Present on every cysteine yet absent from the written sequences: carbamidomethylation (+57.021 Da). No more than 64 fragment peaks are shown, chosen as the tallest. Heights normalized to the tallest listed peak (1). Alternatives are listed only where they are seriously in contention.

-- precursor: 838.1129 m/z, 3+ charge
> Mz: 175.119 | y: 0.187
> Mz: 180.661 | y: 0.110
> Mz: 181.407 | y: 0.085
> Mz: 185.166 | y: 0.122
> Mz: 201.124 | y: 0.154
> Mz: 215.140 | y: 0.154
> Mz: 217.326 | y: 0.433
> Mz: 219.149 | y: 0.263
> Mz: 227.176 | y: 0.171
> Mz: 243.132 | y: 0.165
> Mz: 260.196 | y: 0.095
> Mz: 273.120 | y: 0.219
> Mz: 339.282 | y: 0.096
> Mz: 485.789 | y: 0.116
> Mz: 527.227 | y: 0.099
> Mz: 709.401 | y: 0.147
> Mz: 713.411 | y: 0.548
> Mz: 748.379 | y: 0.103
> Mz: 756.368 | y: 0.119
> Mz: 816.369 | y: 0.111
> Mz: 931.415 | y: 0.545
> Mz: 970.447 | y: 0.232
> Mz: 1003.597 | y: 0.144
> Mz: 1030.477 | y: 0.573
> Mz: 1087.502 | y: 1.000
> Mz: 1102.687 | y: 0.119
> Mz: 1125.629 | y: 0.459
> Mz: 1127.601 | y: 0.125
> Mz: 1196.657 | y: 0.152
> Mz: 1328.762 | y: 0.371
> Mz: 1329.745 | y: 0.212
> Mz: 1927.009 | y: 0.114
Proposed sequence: SSGREEGLDVGPPEVLSTLSELLK
Match confidence: highly likely
Molecular formula: C108H182N28O40
Precursor error: +4.0 ppm
Intensity explained: 55%
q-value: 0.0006
Source protein: Unconventional myosin-IXb isoform X1 (si:zfos-588f8.1, A0AB32TFS6)
Residues: 419-442
Neutral mass: 2511.317 Da
Explained peaks:
- 201.124: internal-LS
- 215.140: internal-TL
- 227.176: internal-LL
- 243.132: internal-EL
- 260.196: y2
- 713.411: y13²⁺
- 816.369: b8
- 931.415: b9
- 1003.597: y9
- 1030.477: b10
- 1087.502: b11
- 1102.687: y10
- 1328.762: y12

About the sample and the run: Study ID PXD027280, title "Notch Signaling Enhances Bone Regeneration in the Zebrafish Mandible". The sample originates from Danio rerio. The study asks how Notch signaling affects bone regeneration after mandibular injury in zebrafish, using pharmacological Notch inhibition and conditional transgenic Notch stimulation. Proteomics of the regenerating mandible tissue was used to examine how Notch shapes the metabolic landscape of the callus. Recorded for this sample: material: regenerating mandible tissue. Digestion was done with trypsin. Mass spectrometer used: Q Exactive HF. The peak lists were processed by MaxQuant, which moves fragments of known charge to their 1+ m/z.